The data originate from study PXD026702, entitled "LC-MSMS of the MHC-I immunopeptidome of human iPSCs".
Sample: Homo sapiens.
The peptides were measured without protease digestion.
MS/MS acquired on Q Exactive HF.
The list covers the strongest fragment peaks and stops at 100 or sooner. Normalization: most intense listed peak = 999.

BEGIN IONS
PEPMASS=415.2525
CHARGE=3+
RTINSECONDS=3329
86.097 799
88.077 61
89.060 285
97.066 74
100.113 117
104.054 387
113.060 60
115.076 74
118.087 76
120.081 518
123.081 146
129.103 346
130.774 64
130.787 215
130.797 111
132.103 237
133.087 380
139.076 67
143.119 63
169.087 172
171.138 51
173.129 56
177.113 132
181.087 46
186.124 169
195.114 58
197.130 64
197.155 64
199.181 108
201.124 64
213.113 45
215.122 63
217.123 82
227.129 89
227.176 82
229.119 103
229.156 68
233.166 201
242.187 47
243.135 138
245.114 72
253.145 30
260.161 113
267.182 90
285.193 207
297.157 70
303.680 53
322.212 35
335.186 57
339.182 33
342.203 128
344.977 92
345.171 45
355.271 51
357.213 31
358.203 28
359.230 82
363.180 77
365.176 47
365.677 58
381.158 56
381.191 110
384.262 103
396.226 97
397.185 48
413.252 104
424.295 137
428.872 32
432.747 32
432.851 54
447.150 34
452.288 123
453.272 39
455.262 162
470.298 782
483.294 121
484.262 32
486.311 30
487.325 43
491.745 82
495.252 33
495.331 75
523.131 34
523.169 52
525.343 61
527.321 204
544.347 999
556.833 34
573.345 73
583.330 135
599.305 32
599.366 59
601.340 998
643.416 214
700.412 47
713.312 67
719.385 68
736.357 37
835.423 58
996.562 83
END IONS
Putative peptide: KLLDMVGKVQI, probability 0.99
PTMs: none
Molecular formula: C56H102N14O15S
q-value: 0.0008
From protein: GTP-binding protein Rheb (RHEB, Q15382)
Taxon: Homo sapiens
Observed mass: 1242.736 Da
Stretches of unproven order: K1-L2
Marked peaks: 544.347 [y5] | 601.340 [b5] | 86.097 [L/I immonium] | 470.298 [b4] | 104.054 [M immonium] | 132.103 [y1] | 643.416 [y6] | 285.193 [int VGK] | 527.321 [y5-NH3] | 186.124 [int GK] | 243.135 [y2-NH3] | 583.330 [b5-H2O] | 342.203 [y3-NH3] | 452.288 [b4-H2O] | 260.161 [y2] | 199.181 [int LL-CO] | 413.252 [int GKVQ] | 229.119 [int LD] | 384.262 [int VGKV] | 359.230 [y3] | 227.176 [int LL] | 573.345 [a5] | 201.124 [int LD-CO] | 355.271 [b3] | 700.412 [b6] | 242.187 [b2] | 487.325 [y4] | 453.272 [b4-NH3] | 322.212 [y6++] | 556.833 [b10++]